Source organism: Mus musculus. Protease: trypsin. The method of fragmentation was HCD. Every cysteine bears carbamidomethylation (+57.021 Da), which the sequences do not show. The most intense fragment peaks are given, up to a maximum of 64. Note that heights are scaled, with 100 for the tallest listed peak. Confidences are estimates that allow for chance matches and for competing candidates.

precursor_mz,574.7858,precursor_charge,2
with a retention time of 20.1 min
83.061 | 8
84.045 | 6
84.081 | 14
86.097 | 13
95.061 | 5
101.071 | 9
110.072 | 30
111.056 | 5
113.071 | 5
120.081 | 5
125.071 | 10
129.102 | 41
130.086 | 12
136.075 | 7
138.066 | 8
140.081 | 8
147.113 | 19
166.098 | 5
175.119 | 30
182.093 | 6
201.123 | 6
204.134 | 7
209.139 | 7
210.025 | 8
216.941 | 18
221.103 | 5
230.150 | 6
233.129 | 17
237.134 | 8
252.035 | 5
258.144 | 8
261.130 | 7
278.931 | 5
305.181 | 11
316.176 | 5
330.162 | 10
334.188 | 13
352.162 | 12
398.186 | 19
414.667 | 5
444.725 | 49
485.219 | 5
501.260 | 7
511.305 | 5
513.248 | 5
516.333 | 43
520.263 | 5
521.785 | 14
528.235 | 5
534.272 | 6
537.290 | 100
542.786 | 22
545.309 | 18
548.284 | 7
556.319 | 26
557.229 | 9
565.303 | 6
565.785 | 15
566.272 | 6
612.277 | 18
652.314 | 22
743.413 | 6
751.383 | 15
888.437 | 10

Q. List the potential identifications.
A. {"M[Oxidation]LHVDPHQR": "99%"}

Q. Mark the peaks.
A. 84.05 imm(Q-NH3), 86.10 imm(L/I), 101.07 imm(Q), 110.07 imm(H), 175.12 y1+, 209.14 int HV-CO, 233.13 a2+, 237.13 int HV, 261.13 b2+, 334.19 b3-CH4SO+, 352.16 int HVD, 398.19 b3+, 444.73 y7++, 501.26 y8++, 520.26 y4-NH3+, 537.29 y4+, 542.79 p-CH4SO++, 548.28 b5-CH4SO+, 565.79 p-H2O++, 566.27 p-NH3++, 612.28 b5+, 652.31 y5+, 751.38 y6+, 888.44 y7+